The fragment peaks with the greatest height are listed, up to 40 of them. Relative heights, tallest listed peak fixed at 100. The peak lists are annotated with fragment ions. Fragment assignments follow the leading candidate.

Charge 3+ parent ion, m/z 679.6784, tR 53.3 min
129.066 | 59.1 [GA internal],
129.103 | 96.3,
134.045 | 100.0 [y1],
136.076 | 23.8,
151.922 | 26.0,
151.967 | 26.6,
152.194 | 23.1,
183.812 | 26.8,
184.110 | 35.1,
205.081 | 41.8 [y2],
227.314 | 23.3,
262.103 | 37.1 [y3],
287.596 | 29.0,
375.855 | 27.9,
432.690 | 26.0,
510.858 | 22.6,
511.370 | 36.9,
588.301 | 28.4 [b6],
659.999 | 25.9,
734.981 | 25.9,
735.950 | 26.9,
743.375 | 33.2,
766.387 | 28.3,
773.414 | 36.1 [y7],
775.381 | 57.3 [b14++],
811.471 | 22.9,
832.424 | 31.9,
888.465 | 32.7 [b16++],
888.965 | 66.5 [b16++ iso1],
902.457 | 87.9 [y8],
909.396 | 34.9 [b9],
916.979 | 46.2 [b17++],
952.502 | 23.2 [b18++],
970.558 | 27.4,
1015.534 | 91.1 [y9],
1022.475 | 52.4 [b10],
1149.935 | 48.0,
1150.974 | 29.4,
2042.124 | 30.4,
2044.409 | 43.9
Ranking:
1. KTGTAEM(ox)SSILEERILGAD: 0.99
Error: +1.9 ppm
Intensity explained: 50%
Bonds covered: 9 of 18
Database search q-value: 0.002
Species: Homo sapiens
Measured neutral mass: 2036.013 Da
Residues the ladder does not order: K1-E6, M7-S9, E13-R14

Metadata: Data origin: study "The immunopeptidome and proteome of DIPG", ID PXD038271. The sample is from Homo sapiens. The sample: strain: SU-DIPG27; material: cultured cells; health: diffuse intrinsic pontine glioma; medium: tumor stem medium; extract: HLA-A2 peptide pull-down (BB7.2); method: Q Exactive Plus, nanoLC-MS/MS DDA. No digest: the peptides were measured without adding a protease. Peptides were fragmented with HCD.